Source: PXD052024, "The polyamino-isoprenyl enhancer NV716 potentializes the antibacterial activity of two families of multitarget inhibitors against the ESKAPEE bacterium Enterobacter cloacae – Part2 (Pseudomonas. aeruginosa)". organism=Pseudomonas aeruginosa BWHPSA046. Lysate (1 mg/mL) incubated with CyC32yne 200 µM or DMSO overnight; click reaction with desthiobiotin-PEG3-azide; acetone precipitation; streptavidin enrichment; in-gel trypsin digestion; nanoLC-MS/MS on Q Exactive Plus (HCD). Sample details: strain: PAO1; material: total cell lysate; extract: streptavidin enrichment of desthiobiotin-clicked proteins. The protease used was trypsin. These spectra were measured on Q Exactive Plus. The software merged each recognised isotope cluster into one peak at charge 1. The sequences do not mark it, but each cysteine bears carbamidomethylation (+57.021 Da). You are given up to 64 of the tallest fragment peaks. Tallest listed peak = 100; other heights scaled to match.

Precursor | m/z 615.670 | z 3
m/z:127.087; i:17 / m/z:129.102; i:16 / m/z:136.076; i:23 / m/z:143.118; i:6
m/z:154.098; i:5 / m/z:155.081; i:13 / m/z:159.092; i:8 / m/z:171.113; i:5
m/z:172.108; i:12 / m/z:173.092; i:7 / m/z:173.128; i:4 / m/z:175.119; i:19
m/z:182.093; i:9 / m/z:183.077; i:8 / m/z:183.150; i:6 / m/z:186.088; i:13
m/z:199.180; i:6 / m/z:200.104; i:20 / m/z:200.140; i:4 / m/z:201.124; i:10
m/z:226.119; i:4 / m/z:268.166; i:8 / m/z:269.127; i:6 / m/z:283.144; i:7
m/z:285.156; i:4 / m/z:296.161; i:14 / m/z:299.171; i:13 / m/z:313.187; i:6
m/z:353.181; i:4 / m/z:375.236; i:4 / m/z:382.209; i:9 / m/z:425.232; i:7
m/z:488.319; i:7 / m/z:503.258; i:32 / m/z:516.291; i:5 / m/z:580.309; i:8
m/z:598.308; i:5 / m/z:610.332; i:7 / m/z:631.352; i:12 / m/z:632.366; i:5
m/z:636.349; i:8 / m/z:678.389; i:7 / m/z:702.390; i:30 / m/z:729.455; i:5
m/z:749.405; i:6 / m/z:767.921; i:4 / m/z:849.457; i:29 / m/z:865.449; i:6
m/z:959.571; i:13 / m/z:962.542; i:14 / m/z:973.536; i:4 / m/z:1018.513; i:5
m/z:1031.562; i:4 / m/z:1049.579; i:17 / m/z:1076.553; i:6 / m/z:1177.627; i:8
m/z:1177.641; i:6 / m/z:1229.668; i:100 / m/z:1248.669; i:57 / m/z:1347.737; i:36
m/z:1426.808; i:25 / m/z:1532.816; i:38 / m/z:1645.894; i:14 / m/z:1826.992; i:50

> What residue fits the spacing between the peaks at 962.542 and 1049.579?
Delta = 87.037; match: serine (S) (residue mass 87.032).

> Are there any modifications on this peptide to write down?
No modifications to list.

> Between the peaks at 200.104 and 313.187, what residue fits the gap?
The interval measures 113.083 and matches leucine or isoleucine (L/I), residue mass 113.084.

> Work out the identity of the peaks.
[(175.119, "y1 +R"), (503.258, "y5"), (631.352, "y6 +K"), (702.390, "y7 +A"), (849.457, "y8 +F"), (425.232, "y8(2+)"), (962.542, "y9 +L"), (1049.579, "y10 +S"), (1177.627, "y11 +Q"), (1248.669, "y12 +A"), (1347.737, "y13 +V"), (1532.816, "y15 +GQ"), (1645.894, "y16 +I"), (200.104, "b2 +QA"), (313.187, "b3 +I"), (1031.562, "y10-H2O"), (182.093, "b2-H2O"), (183.077, "b2-NH3"), (296.161, "b3-NH3"), (353.181, "b4-NH3"), (580.309, "b6-NH3"), (865.449, "b9-H2O"), (172.108, "a2"), (143.118, "int(IG-CO)"), (171.113, "int(IG)"), (173.128, "int(SL-CO)"), (186.088, "int(GQ)"), (200.140, "int(AK)"), (201.124, "int(SL)"), (285.156, "int(GQV)"), (299.171, "int(IGQ)")]

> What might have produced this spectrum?
#1 QAIGQVAQSLFAKGAAER (99%)

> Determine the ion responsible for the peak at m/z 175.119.
The annotation at m/z 175.119 is y1, which stands for the last residue (R), charge 1+.

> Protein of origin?
Arginine deiminase (arcA, P13981), residues 247 to 264.